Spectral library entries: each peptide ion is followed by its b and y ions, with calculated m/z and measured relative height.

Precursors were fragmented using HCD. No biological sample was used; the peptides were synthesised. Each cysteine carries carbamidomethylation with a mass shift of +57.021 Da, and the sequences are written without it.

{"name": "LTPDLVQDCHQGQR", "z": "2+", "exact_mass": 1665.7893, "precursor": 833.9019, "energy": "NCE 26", "mz": [175.119, 215.139, 360.199, 488.258, 540.303, 564.254, 620.796, 625.316, 639.371, 726.836, 777.360, 785.347, 882.457, 900.374, 1028.433, 1127.501, 1240.585, 1452.665], "height": [2, 2, 2, 2, 2, 2, 4, 2, 2, 100, 8, 4, 1, 6, 14, 6, 2, 4], "annotation": ["y1+", "b2+", "y3+", "y4+", "b5+", "y9++", "y10++", "y5+", "b6+", "y12++", "y13++", "y6+", "b8+", "y7+", "y8+", "y9+", "y10+", "y12+"]}

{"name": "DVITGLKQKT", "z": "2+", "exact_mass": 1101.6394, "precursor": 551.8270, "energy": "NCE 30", "mz": [120.066, 215.103, 248.160, 328.187, 337.713, 376.219, 388.237, 429.234, 444.779, 486.256, 492.298, 494.314, 504.314, 599.340, 617.398, 674.420, 775.467, 855.493, 888.551, 983.588], "height": [18, 96, 14, 28, 3, 7, 26, 17, 77, 6, 4, 9, 14, 7, 7, 45, 100, 14, 46, 2], "annotation": ["y1+", "b2+", "y2+", "b3+", "y6++", "y3+", "y7++", "b4+", "y8++", "b5+", "b9++", "y9++", "y4+", "b6+", "y5+", "y6+", "y7+", "b8+", "y8+", "b9+"]}

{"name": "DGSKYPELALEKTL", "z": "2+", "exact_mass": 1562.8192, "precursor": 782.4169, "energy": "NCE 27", "mz": [132.102, 173.056, 233.150, 260.088, 361.245, 388.183, 445.716, 481.235, 490.287, 507.298, 537.777, 551.246, 588.829, 602.298, 603.371, 648.299, 652.877, 666.346, 674.408, 696.393, 716.870, 724.903, 777.341, 787.492, 890.425, 916.535, 961.463, 1013.588, 1074.547, 1176.651, 1203.589, 1331.684], "height": [2, 2, 23, 6, 46, 42, 6, 13, 21, 2, 6, 100, 2, 5, 15, 3, 7, 9, 14, 7, 94, 31, 14, 10, 19, 4, 37, 84, 31, 26, 44, 6], "annotation": ["y1+", "b2+", "y2+", "b3+", "y3+", "b4+", "b8++", "b9++", "y4+", "y9++", "b10++", "b5+", "y10++", "b11++", "y5+", "b6+", "y11++", "b12++", "y6+", "y12++", "b13++", "y13++", "b7+", "y7+", "b8+", "y8+", "b9+", "y9+", "b10+", "y10+", "b11+", "b12+"]}

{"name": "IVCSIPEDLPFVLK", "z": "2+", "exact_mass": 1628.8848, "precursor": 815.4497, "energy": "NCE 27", "mz": [213.160, 260.197, 373.190, 460.222, 529.300, 573.307, 603.386, 709.373, 716.471, 831.497, 960.540, 1057.593, 1170.677, 1257.709, 1417.740], "height": [6, 2, 10, 11, 3, 4, 9, 2, 5, 2, 1, 100, 4, 7, 5], "annotation": ["b2+", "y2+", "b3+", "b4+", "y9++", "b5+", "y5+", "y12++", "y6+", "y7+", "y8+", "y9+", "y10+", "y11+", "y12+"]}

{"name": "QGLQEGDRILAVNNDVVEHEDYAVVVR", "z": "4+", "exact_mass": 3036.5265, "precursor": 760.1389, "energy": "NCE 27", "mz": [175.119, 186.087, 274.187, 299.171, 373.256, 472.324, 543.361, 544.280, 591.317, 608.801, 658.336, 706.425, 707.870, 765.383, 770.745, 812.408, 821.452, 822.405, 828.094, 871.109, 879.426, 913.795, 928.961, 950.494, 951.489, 964.479, 970.497, 997.506, 1021.021, 1087.553, 1216.596, 1315.664], "height": [31, 25, 12, 44, 12, 12, 12, 50, 6, 19, 38, 19, 38, 38, 12, 12, 38, 44, 88, 75, 100, 62, 38, 44, 50, 62, 38, 6, 19, 38, 31, 19], "annotation": ["y1+", "b2+", "y2+", "b3+", "y3+", "y4+", "y5+", "y9++", "b11++", "y10++", "y11++", "y6+", "y12++", "y13++", "y20+++", "b15++", "y7+", "y14++", "y22+++", "y23+++", "y15++", "y24+++", "y16++", "y8+", "y25+++", "y17++", "y26+++", "b9+", "y18++", "y9+", "y10+", "y11+"]}

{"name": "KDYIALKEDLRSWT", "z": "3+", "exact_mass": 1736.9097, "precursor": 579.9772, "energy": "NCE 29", "mz": [120.066, 244.129, 306.145, 393.177, 407.193, 481.271, 517.767, 520.277, 538.785, 549.278, 574.309, 591.314, 609.828, 662.362, 666.370, 673.377, 704.398, 716.893, 747.901, 777.389, 805.415, 809.933, 832.493, 906.432, 1034.526, 1147.611, 1218.648], "height": [10, 7, 2, 1, 4, 6, 17, 6, 7, 5, 100, 15, 17, 27, 11, 1, 17, 3, 24, 25, 66, 5, 2, 51, 14, 4, 5], "annotation": ["y1+", "b2+", "y2+", "y3+", "b3+", "b8++", "y8++", "b4+", "b9++", "y4+", "y9++", "b5+", "y10++", "y5+", "y11++", "b11++", "b6+", "b12++", "y12++", "y6+", "y13++", "b13++", "b7+", "y7+", "y8+", "y9+", "y10+"]}

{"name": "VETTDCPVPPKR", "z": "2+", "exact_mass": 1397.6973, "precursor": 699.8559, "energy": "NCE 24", "mz": [229.118, 330.166, 400.267, 427.239, 497.319, 535.277, 546.241, 585.800, 650.322, 693.441, 706.271, 853.471, 902.392, 968.498, 1069.546, 1170.594], "height": [22, 8, 7, 8, 100, 8, 17, 63, 6, 55, 9, 46, 30, 19, 17, 31], "annotation": ["b2+", "b3+", "y3+", "y7++", "y4+", "y9++", "b5+", "y10++", "y11++", "y6+", "b6+", "y7+", "b8+", "y8+", "y9+", "y10+"]}

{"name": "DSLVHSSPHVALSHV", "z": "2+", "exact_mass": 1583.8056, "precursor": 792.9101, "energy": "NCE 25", "mz": [203.066, 255.145, 316.150, 342.177, 415.219, 455.261, 480.730, 526.298, 530.265, 552.278, 565.783, 585.804, 622.325, 625.367, 635.339, 639.310, 665.841, 691.881, 726.342, 734.371, 735.397, 762.426, 859.478, 946.510, 960.453, 1033.542, 1059.522, 1130.559, 1170.601, 1243.643, 1269.670, 1330.675], "height": [2, 38, 29, 34, 17, 13, 2, 29, 2, 44, 10, 100, 7, 7, 33, 24, 11, 12, 19, 45, 34, 6, 31, 24, 7, 49, 18, 11, 40, 16, 4, 11], "annotation": ["b2+", "y2+", "b3+", "y3+", "b4+", "y4+", "b9++", "y5+", "b10++", "b5+", "b11++", "y11++", "b12++", "y6+", "y12++", "b6+", "b13++", "y13++", "b7+", "b14++", "y14++", "y7+", "y8+", "y9+", "b9+", "y10+", "b10+", "b11+", "y11+", "b12+", "y12+", "b13+"]}

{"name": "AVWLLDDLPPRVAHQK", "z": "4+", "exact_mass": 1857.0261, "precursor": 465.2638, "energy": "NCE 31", "mz": [147.113, 171.113, 275.171, 311.519, 357.192, 412.230, 418.248, 466.775, 470.276, 483.267, 523.317, 580.830, 583.360, 638.344, 638.856, 694.886, 751.428, 813.414, 835.490, 932.542], "height": [6, 13, 8, 9, 24, 4, 16, 100, 11, 2, 31, 14, 1, 36, 25, 36, 10, 1, 10, 18], "annotation": ["y1+", "b2+", "y2+", "y8+++", "b3+", "y3+", "y7++", "y8++", "b4+", "y4+", "y9++", "y10++", "b5+", "y11++", "b11++", "y12++", "y13++", "b7+", "y7+", "y8+"]}

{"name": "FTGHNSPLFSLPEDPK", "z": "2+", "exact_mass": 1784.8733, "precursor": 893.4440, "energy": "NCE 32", "mz": [147.113, 244.166, 359.193, 443.204, 557.247, 585.288, 644.279, 698.372, 740.875, 785.404, 820.391, 854.416, 932.472, 1001.484, 1045.556, 1088.516, 1142.609, 1201.600, 1229.641, 1343.684, 1542.722], "height": [11, 100, 7, 13, 12, 40, 17, 6, 3, 8, 3, 5, 5, 6, 2, 6, 12, 8, 7, 7, 9], "annotation": ["y1+", "y2+", "y3+", "b4+", "b5+", "y5+", "b6+", "y6+", "y13++", "y7+", "b15++", "b8+", "y8+", "b9+", "y9+", "b10+", "y10+", "b11+", "y11+", "y12+", "b14+"]}

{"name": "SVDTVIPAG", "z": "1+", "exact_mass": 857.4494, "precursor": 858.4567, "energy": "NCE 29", "mz": [187.108, 244.129, 302.135, 357.213, 403.182, 502.251, 615.335], "height": [17, 100, 23, 48, 73, 94, 19], "annotation": ["b2+", "y3+", "b3+", "y4+", "b4+", "b5+", "b6+"]}

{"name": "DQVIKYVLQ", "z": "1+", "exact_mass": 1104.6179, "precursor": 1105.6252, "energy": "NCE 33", "mz": [147.076, 244.093, 260.160, 343.161, 456.245, 584.340, 650.387, 747.404, 763.471, 846.472, 959.556], "height": [3, 75, 1, 100, 26, 4, 8, 36, 1, 18, 4], "annotation": ["y1+", "b2+", "y2+", "b3+", "b4+", "b5+", "y5+", "b6+", "y6+", "b7+", "b8+"]}

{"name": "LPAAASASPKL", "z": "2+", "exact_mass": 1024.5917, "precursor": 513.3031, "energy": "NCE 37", "mz": [132.102, 211.144, 260.197, 282.181, 353.218, 357.250, 424.255, 444.282, 447.756, 456.761, 515.319, 582.325, 602.351, 669.357, 673.388, 744.425, 815.462, 894.504, 912.515], "height": [3, 30, 21, 15, 8, 100, 4, 27, 7, 70, 9, 3, 31, 4, 36, 66, 81, 2, 25], "annotation": ["y1+", "b2+", "y2+", "b3+", "b4+", "y3+", "b5+", "y4+", "b10++", "y10++", "y5+", "b7+", "y6+", "b8+", "y7+", "y8+", "y9+", "b10+", "y10+"]}

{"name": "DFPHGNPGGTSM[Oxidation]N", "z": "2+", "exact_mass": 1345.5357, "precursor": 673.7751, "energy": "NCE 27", "mz": [133.061, 263.103, 280.096, 360.155, 367.128, 411.680, 440.191, 468.176, 490.715, 497.214, 534.231, 542.727, 554.236, 582.219, 607.748, 616.262, 668.279, 679.272, 765.331, 793.315, 822.353, 850.336, 879.374, 980.422, 987.395, 1067.454, 1084.448, 1214.490], "height": [24, 9, 63, 1, 42, 3, 6, 10, 9, 11, 14, 23, 10, 5, 12, 4, 100, 76, 6, 2, 20, 2, 19, 28, 1, 20, 9, 7], "annotation": ["y1+", "b2+", "y2+", "b3+", "y3+", "b8++", "b9++", "y4+", "b10++", "b4+", "b11++", "y11++", "b5+", "y6+", "b12++", "y12++", "b6+", "y7+", "b7+", "y8+", "b8+", "y9+", "b9+", "b10+", "y10+", "b11+", "y11+", "b12+"]}